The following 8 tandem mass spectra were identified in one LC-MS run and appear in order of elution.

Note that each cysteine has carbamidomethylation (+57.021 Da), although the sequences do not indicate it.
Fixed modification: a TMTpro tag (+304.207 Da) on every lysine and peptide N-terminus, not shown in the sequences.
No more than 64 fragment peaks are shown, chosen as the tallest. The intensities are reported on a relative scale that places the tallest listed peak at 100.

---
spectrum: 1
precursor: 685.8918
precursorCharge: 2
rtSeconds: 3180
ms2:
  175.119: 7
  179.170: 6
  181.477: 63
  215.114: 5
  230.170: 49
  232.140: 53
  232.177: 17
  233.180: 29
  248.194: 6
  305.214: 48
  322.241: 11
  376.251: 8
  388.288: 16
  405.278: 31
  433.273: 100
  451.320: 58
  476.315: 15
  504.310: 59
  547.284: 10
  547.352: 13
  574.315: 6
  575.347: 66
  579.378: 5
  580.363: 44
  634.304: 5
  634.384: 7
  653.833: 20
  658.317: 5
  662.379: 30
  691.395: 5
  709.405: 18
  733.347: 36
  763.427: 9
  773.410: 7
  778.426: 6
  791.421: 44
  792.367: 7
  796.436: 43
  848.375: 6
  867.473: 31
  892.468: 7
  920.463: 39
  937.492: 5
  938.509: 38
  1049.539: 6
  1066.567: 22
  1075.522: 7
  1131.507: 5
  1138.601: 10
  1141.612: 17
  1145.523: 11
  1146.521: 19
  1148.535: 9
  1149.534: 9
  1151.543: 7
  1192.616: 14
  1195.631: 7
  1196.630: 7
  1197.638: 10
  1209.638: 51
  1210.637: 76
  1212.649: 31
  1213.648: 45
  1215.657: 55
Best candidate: QAASEEK, almost certain, 99%
Monoisotopic mass: 1369.7698 Da; Matched intensity: 48%; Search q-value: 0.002
Fragment assignments: 305.214 tag ion | 405.278 a1 | 433.273 b1 | 451.320 y1 | 476.315 a2 | 504.310 b2 | 547.352 a3 | 575.347 b3 | 580.363 y2 | 634.384 a4 | 662.379 b4 | 691.395 y3-H2O | 709.405 y3 | 763.427 a5 | 773.410 b5-H2O | 778.426 y4-H2O | 791.421 b5 | 796.436 y4 | 867.473 y5 | 892.468 a6 | 920.463 b6 | 938.509 y6

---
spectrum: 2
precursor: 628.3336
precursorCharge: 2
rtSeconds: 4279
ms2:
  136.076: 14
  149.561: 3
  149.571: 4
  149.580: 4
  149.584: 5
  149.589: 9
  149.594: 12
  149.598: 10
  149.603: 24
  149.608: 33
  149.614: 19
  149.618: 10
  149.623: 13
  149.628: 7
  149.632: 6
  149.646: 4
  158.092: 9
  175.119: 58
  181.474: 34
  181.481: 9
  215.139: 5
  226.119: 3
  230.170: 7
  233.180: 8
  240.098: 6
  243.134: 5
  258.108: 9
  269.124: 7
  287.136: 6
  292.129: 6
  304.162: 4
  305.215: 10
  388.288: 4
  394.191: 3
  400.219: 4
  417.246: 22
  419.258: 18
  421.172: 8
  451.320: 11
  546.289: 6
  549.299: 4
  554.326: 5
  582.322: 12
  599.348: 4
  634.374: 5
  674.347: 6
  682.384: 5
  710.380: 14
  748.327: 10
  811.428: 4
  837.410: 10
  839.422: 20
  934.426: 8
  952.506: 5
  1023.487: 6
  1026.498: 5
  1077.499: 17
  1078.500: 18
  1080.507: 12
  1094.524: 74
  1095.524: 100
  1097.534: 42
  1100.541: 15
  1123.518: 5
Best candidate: NYQELER, almost certain, 99%
Monoisotopic mass: 1254.6529 Da; Matched intensity: 28%; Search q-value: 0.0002
Fragment assignments: 136.076 Y immonium | 158.092 y1-NH3 | 175.119 y1 | 287.136 y2-NH3 | 304.162 y2 | 305.215 tag ion | 400.219 y3-NH3 | 417.246 y3 | 419.258 b1 | 421.172 YQE internal | 546.289 y4 | 554.326 a2 | 582.322 b2 | 674.347 y5 | 682.384 a3 | 710.380 b3 | 811.428 a4 | 837.410 y6 | 839.422 b4 | 952.506 b5

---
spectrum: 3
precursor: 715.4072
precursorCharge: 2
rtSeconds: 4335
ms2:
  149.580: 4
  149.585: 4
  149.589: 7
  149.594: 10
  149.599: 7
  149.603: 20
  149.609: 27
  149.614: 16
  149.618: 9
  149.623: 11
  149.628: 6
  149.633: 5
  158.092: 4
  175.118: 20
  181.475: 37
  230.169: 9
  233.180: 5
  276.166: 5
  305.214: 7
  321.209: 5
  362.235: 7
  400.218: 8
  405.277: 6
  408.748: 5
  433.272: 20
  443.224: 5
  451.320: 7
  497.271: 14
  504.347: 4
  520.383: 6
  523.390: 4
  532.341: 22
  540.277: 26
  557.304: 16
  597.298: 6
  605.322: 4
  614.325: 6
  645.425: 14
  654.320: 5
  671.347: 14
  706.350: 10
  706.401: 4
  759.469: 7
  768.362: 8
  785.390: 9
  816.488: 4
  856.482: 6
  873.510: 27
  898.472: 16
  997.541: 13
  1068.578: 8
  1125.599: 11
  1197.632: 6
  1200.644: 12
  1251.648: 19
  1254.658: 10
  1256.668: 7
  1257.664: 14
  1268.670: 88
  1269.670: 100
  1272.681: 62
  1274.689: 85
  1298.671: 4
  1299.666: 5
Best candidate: GAVLNGGPPSTR, almost certain, 99%
Monoisotopic mass: 1428.8010 Da; Matched intensity: 30%; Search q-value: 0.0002
Fragment assignments: 158.092 y1-NH3 | 175.118 y1 | 276.166 y2 | 305.214 tag ion | 362.235 b1 | 405.277 a2 | 433.272 b2 | 443.224 y4-NH3 | 504.347 a3 | 532.341 b3 | 540.277 y5-NH3 | 557.304 y5 | 597.298 y6-NH3 | 614.325 y6 | 645.425 b4 | 654.320 y7-NH3 | 671.347 y7 | 706.401 precursor-H2O++ | 759.469 b5 | 768.362 y8-NH3 | 785.390 y8 | 816.488 b6 | 856.482 b7-NH3 | 873.510 b7 | 898.472 y9 | 997.541 y10 | 1068.578 y11

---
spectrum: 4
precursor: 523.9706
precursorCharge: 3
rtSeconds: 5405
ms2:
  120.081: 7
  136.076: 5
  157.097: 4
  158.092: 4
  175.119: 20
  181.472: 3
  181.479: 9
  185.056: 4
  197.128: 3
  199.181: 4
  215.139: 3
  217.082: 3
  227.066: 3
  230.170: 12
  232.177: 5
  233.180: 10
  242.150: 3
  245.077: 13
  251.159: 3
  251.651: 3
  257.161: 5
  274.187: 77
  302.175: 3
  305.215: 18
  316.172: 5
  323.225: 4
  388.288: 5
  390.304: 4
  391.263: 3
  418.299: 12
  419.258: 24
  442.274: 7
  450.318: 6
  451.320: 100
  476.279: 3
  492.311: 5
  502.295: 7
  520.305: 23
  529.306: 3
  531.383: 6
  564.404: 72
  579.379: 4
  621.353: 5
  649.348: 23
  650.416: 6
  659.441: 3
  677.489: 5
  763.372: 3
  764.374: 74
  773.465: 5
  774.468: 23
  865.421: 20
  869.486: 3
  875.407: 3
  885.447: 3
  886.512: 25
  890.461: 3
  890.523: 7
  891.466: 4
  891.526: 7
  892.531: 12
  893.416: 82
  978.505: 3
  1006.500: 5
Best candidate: NTEDEILK, almost certain, 99%
Monoisotopic mass: 1568.8907 Da; Matched intensity: 58%; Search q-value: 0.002
Fragment assignments: 217.082 ED-CO internal | 227.066 ED-H2O internal | 245.077 ED internal | 305.215 tag ion | 391.263 a1 | 419.258 b1 | 451.320 y1 | 492.311 a2 | 502.295 b2-H2O | 520.305 b2 | 564.404 y2 | 621.353 a3 | 649.348 b3 | 677.489 y3 | 764.374 b4 | 865.421 a5 | 875.407 b5-H2O | 893.416 b5 | 978.505 a6 | 1006.500 b6

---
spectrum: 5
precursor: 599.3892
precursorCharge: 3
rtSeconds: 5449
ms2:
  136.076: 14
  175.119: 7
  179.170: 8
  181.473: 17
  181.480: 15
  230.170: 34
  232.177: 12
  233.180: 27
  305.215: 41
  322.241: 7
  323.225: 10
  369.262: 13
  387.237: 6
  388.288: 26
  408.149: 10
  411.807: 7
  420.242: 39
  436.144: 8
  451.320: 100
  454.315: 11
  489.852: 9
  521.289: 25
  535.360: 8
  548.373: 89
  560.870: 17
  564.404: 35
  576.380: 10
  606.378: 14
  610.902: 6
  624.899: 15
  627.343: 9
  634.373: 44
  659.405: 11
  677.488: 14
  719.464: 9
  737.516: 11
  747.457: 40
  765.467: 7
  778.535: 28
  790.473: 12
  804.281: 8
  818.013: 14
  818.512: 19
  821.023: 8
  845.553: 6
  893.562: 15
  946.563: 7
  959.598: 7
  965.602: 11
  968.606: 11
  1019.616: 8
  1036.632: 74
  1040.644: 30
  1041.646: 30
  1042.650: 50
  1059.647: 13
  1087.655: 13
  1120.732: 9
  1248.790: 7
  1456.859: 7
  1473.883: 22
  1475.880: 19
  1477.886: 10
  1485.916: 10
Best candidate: KIGVNQPK, almost certain, 99%
Monoisotopic mass: 1795.1501 Da; Matched intensity: 29%; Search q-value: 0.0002
Fragment assignments: 305.215 tag ion | 369.262 b1++ | 451.320 y1 | 454.315 b3++ | 548.373 y2 | 560.870 b5++ | 624.899 b6++ | 659.405 y3-NH3 | 737.516 b1 | 790.473 y4 | 946.563 y6 | 1059.647 y7 | 1120.732 b5 | 1248.790 b6

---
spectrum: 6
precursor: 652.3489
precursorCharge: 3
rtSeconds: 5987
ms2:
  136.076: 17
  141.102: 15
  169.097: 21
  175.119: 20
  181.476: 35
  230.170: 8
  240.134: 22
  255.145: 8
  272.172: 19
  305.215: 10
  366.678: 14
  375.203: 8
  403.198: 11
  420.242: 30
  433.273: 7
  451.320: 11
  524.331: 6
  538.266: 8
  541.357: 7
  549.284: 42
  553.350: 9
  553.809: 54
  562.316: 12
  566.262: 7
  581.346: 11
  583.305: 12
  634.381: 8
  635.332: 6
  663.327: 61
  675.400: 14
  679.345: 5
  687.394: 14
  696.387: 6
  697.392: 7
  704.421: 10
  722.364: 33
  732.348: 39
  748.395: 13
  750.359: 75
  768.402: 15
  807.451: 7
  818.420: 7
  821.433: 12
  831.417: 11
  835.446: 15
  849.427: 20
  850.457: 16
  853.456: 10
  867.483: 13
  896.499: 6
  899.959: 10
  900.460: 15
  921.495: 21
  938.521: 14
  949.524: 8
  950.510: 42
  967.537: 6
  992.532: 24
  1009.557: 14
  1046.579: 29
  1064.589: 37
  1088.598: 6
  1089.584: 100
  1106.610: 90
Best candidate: DENSVPAAYYLRPR, almost certain, 99%
Monoisotopic mass: 1954.0233 Da; Matched intensity: 70%; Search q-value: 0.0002
Fragment assignments: 136.076 Y immonium | 141.102 PA-CO internal | 169.097 PA internal | 175.119 y1 | 240.134 PAA internal | 255.145 y2-NH3 | 272.172 y2 | 305.215 tag ion | 403.198 PAAY internal | 420.242 b1 | 524.331 y4-NH3 | 541.357 y4 | 549.284 b2 | 553.809 y9++ | 566.262 PAAYY internal | 635.332 a3 | 663.327 b3 | 679.345 PAAYYL internal | 687.394 y5-NH3 | 704.421 y5 | 722.364 a4 | 732.348 b4-H2O | 750.359 b4 | 768.402 y13++ | 821.433 a5 | 831.417 b5-H2O | 849.427 b5 | 850.457 y6-NH3 | 867.483 y6 | 921.495 y7-NH3 | 938.521 y7 | 992.532 y8-NH3 | 1009.557 y8 | 1089.584 y9-NH3 | 1106.610 y9

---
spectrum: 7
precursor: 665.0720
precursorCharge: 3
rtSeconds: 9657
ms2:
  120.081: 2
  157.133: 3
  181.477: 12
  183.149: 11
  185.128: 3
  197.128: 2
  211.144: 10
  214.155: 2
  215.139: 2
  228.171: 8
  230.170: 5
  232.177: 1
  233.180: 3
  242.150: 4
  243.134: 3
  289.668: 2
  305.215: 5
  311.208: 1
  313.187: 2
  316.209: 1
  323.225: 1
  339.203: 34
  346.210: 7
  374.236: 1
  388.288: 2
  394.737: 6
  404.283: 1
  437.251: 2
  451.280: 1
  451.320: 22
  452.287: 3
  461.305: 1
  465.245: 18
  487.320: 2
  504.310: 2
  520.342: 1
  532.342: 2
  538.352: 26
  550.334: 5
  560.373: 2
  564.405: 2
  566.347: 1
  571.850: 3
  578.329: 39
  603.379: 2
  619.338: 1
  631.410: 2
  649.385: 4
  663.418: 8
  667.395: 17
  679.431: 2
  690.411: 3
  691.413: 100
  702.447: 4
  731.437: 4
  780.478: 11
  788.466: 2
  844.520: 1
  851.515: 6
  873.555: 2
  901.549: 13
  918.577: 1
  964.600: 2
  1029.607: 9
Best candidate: CLLPLQLALESK, almost certain, 99%
Monoisotopic mass: 1992.1939 Da; Matched intensity: 80%; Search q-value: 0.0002
Fragment assignments: 157.133 LA-CO internal | 183.149 LP-CO internal | 185.128 LA internal | 211.144 LP internal | 214.155 LQ-CO internal | 215.139 LE-CO internal | 242.150 LQ internal | 243.134 LE internal | 305.215 tag ion | 313.187 QLA internal | 339.203 PLQ internal | 437.251 a1 | 451.320 y1 | 452.287 LPLQ internal | 465.245 b1 | 520.342 y2-H2O | 538.352 y2 | 550.334 a2 | 578.329 b2 | 603.379 y8++ | 649.385 y3-H2O | 663.418 a3 | 667.395 y3 | 691.413 b3 | 780.478 y4 | 788.466 b4 | 851.515 y5 | 873.555 a5 | 901.549 b5 | 964.600 y6 | 1029.607 b6

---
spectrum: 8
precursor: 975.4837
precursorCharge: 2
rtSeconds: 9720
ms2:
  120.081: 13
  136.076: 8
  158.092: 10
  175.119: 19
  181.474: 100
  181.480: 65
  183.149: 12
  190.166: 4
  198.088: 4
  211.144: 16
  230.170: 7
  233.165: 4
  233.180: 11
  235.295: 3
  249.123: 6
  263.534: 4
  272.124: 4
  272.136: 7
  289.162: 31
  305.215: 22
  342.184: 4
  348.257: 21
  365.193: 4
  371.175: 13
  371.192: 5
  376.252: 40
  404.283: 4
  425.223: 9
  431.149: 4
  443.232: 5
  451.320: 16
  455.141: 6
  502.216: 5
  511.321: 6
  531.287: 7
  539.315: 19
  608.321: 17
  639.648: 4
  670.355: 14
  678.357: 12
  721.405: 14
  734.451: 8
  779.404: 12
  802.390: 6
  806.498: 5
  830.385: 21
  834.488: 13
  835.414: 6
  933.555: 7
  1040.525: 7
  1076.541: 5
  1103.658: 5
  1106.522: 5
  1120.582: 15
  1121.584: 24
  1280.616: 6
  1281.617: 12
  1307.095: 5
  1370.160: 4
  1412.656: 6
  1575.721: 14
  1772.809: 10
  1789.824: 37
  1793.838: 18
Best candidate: AYMCPLMTFIEGGR, almost certain, 99%
Monoisotopic mass: 1948.9534 Da; Matched intensity: 40%; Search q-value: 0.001
Fragment assignments: 120.081 F immonium | 136.076 Y immonium | 158.092 y1-NH3 | 175.119 y1 | 272.136 y3-NH3 | 289.162 y3 | 305.215 tag ion | 342.184 PLM internal | 348.257 a1 | 371.175 CPL internal | 376.252 b1 | 443.232 PLMT internal | 455.141 YMC internal | 502.216 MCPL internal | 511.321 a2 | 531.287 y5 | 539.315 b2 | 670.355 b3 | 678.357 y6 | 779.404 y7 | 802.390 a4 | 830.385 b4 | 1040.525 b6 | 1120.582 y10 | 1280.616 y11

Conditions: The study's record names Homo sapiens and Mus musculus. The study tests whether the enzyme PCMT1 forms the C-terminal cyclic imide degron recognised by cereblon (CRBN), and how PCMT1 and CRBN regulate substrates such as GLUL and PPA1. The deposited runs are high-pH fractions of one TMT-multiplexed proteome of hippocampus from wild-type and Crbn knockout mice, with 4 mice per genotype. Conditions of this sample: run type: fraction series; material: hippocampus; tmt channels: wild type and Crbn knockout mice (4 each); fraction: 10. Digestion was done with trypsin. Recorded with HCD fragmentation (instrument: Orbitrap Eclipse).